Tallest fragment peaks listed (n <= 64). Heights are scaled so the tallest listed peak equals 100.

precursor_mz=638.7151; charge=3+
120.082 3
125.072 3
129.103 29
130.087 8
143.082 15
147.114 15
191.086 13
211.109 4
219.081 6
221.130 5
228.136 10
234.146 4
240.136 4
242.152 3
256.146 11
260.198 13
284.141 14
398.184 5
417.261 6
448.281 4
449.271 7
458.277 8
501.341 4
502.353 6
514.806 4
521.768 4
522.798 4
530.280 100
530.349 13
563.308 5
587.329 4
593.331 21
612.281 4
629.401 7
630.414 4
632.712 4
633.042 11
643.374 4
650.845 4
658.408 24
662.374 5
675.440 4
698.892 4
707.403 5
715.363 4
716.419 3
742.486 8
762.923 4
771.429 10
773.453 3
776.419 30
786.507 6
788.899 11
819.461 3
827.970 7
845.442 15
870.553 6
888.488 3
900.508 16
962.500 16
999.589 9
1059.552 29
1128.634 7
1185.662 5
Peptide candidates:
1. RLFIQKEEQLQQILK	99%
Modifications: none; Error: +7.1 ppm; Organism: Homo sapiens; Measured neutral mass: 1913.123 Da; Stretches of unproven order: R1-F3
Interpreted peaks:
y1	147.114
y2	260.198
y4	501.341
y5	629.401
y6	742.486
y7	870.553
y8	999.589
y9	1128.634
b3	417.261
b4	530.349
b5	658.408
b6	786.507
b7²⁺	458.277
b8²⁺	522.798
b10²⁺	643.374
b11²⁺	707.403
b12²⁺	771.429
b13²⁺	827.970
y1-H2O	129.103
y1-NH3	130.087
b7-H2O²⁺	449.271
b11-NH3²⁺	698.892
b12-NH3²⁺	762.923
b13-NH3²⁺	819.461
a4	502.353
a5	630.414
prec-H2O³⁺	632.712
prec-NH3³⁺	633.042
imm. F	120.082

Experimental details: The sample derives from Homo sapiens. Protease used: trypsin. Fragmentation = HCD.